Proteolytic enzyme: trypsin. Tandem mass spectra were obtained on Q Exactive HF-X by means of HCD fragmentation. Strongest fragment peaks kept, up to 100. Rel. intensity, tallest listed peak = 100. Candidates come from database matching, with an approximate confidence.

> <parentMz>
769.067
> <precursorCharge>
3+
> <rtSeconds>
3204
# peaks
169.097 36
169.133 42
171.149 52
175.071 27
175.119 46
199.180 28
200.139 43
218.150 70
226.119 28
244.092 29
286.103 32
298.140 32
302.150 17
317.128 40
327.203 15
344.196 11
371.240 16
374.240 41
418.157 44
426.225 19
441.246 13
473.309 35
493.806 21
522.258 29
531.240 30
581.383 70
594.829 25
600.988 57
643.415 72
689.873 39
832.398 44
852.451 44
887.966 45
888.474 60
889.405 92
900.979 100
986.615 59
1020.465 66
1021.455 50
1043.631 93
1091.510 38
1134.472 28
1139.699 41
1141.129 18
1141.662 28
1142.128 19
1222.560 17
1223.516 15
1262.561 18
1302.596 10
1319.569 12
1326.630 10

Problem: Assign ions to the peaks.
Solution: {"b2": 175.071, "y2-H2O": 200.139, "y2": 218.150, "b3-H2O": 286.103, "int(GPF)": 302.150, "int(AVVG)": 327.203, "int(PFV)": 344.196, "y4": 374.240, "b4": 418.157, "y5": 473.309, "y10^2+": 493.806, "b5": 531.240, "y7": 643.415, "y10": 986.615, "y11": 1043.631, "b10": 1134.472, "b11": 1262.561}

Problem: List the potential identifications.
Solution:
#1 SSENIDKDMNKGPFVAVVGVAK - 99%

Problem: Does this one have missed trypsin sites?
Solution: Uncut after K7 and K11; total 2.